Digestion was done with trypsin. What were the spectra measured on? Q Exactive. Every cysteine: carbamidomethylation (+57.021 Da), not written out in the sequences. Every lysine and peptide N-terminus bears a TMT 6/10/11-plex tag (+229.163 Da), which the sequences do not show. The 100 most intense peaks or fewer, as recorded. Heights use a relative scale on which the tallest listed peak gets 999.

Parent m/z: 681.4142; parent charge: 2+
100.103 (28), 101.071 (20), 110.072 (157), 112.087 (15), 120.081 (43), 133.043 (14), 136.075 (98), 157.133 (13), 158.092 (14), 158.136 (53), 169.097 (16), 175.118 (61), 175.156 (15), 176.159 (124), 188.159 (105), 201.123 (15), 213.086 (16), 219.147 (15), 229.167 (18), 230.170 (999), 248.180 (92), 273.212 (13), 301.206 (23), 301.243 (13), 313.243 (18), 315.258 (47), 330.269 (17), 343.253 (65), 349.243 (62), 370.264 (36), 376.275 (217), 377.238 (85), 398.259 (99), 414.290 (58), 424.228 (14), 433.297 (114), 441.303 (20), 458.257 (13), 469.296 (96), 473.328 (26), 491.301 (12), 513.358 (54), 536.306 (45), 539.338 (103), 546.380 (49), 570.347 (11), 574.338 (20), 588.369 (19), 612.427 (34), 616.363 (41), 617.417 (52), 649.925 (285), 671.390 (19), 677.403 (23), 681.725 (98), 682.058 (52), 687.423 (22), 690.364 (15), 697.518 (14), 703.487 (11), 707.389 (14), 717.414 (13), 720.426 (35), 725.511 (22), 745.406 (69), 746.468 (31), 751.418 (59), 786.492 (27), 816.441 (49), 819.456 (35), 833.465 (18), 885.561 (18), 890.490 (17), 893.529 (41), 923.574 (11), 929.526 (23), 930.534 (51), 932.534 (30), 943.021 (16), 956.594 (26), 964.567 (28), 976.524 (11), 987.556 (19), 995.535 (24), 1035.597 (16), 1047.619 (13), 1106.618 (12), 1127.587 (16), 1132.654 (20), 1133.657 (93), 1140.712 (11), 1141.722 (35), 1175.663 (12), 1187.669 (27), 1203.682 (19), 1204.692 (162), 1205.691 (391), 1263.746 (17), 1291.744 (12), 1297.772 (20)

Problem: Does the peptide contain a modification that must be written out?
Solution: None.

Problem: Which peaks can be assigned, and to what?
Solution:
376.275  y1
433.297  y2
546.380  y3
617.417  y4
893.529  y6
964.567  y7
1035.597  y8
398.259  b2
469.296  b3
616.363  b4
745.406  b5
816.441  b6
929.526  b7
370.264  a2
441.303  a3
588.369  a4
717.414  a5
120.081  immonium F
230.170  cleaved tag

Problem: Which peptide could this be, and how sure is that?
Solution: PAAFEALGK
Assignment confidence: 99%
Could also be: -

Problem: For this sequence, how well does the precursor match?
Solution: The calculated m/z comes out at 681.4133, for an error of +1.3 ppm.

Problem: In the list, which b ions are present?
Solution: b2, b3, b4, b5, b6 and b7.

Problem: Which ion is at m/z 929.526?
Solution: Peak at m/z 929.526, assigned b7: the first 7 residues (PAAFEAL), charge 1+.